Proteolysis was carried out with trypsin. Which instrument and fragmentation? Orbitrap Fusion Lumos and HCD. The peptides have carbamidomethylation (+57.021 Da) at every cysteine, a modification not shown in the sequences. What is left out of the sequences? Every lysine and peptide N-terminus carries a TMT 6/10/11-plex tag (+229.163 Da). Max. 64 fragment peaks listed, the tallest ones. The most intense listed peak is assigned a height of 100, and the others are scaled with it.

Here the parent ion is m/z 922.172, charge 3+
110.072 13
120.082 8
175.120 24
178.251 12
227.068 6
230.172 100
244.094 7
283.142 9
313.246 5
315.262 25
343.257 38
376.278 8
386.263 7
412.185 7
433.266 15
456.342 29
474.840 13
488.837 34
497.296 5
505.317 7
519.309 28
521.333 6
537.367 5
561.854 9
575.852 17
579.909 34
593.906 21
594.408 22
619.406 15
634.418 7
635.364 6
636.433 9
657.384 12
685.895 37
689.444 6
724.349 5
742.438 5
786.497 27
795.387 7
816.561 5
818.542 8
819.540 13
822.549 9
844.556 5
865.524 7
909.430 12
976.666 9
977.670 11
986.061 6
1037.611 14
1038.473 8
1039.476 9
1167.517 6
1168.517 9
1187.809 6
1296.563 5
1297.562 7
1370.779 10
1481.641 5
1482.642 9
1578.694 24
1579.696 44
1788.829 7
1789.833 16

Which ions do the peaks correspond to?
y1 (175.120), y5 (724.349), y6 (795.387), y7 (909.430), y8 (1038.473), y9 (1167.517), y10 (1296.563), y12 (1481.641), y13 (1578.694), y15 (1788.829), b1 (343.257), b2 (456.342), b3 (619.406), b4 (976.666), b4 2+ (488.837), b5 2+ (537.367), b6 2+ (593.906), a1 (315.262), int. PGQ (283.142), int. PGQE (412.185), int. IYK (634.418), imm F (120.082), whole tag (230.172), b6 2+ 13C (594.408), b4 13C (977.670), y8 13C (1039.476), y10 13C (1297.562), y12 13C (1482.642), y13 13C (1579.696)

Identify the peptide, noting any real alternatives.
IIYKPIPGQEEENACFLER - 99%

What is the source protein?
Monogalactosyldiacylglycerol synthase (Dhaf_4379, B8FVI2), residues 299 to 317.

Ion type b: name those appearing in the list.
b1, b2, b3, b4, b5 and b6.

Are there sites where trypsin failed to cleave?
It has none.